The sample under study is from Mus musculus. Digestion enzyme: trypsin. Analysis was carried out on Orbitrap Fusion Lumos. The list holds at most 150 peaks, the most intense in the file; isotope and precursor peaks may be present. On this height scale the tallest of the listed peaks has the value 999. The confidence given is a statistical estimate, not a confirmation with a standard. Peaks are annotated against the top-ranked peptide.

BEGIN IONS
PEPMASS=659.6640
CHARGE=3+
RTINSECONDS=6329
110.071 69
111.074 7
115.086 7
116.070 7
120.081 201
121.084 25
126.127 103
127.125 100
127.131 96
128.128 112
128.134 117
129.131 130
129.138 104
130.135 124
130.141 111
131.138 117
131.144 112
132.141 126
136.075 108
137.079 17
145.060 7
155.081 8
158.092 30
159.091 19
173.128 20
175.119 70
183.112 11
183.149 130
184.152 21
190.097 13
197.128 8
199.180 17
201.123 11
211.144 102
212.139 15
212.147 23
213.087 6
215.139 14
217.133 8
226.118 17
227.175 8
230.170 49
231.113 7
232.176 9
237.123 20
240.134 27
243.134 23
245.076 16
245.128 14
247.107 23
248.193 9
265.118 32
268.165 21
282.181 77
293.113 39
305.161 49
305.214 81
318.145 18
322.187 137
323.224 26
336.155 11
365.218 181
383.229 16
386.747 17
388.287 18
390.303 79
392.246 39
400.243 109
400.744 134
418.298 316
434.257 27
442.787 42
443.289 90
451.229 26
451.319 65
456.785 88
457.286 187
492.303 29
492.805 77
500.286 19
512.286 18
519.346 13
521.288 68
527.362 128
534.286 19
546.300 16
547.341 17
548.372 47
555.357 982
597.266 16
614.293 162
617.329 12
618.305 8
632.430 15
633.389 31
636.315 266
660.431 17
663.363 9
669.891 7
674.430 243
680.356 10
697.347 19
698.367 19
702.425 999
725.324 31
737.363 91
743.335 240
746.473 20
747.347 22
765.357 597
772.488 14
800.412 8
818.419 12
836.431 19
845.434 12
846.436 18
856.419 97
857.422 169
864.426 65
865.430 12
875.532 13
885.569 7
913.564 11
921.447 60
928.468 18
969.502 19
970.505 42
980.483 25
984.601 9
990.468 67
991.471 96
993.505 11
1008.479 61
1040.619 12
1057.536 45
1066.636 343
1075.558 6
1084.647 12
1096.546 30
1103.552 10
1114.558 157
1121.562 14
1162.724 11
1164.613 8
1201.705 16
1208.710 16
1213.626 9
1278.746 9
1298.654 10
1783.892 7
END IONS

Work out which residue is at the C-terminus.
It is arginine (R).

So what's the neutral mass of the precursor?
M = (m/z − 1.00728) × 3 = 1975.970 Da.

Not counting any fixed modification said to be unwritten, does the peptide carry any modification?
Yes, it is modified: a TMTpro tag on the N-terminus.

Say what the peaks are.
  120.081 immonium F
  121.084 immonium F 13C
  126.127 reporter ion
  127.125 reporter ion
  127.131 reporter ion
  128.128 reporter ion
  128.134 reporter ion
  129.131 reporter ion
  129.138 reporter ion
  130.135 reporter ion
  130.141 reporter ion
  131.138 reporter ion
  131.144 reporter ion
  132.141 reporter ion
  136.075 immonium Y
  137.079 immonium Y 13C
  158.092 y1-NH3
  175.119 y1
  226.118 y3²⁺
  305.161 y2-NH3
  305.214 cleaved tag
  322.187 y2
  392.246 b1
  451.229 y3
  521.288 b2
  597.266 y4-NH3
  614.293 y4
  618.305 b3-H2O
  636.315 b3
  725.324 y5-H2O
  737.363 a4
  743.335 y5
  747.347 b4-H2O
  765.357 b4
  836.431 a5
  856.419 y6
  864.426 b5
  865.430 b5 13C
  921.447 b6
  969.502 y7
  980.483 a7
  990.468 b7-H2O
  1008.479 b7
  1103.552 b8-H2O
  1121.562 b8

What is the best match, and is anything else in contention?
1. (tmtpro)-SEDEVGSLIEYEFR (99%)

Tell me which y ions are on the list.
y1, y2, y3, y4, y5, y6 and y7.

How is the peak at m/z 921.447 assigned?
m/z 921.447 corresponds to b6, i.e. the first 6 residues (SEDEVG), charge 1+.

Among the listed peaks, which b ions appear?
b1, b2, b3, b4, b5, b6, b7 and b8.

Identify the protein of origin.
Integrin alpha-6 (Itga6, Q61739), residues 822 to 835 (not unique: other genes encoding it, 1).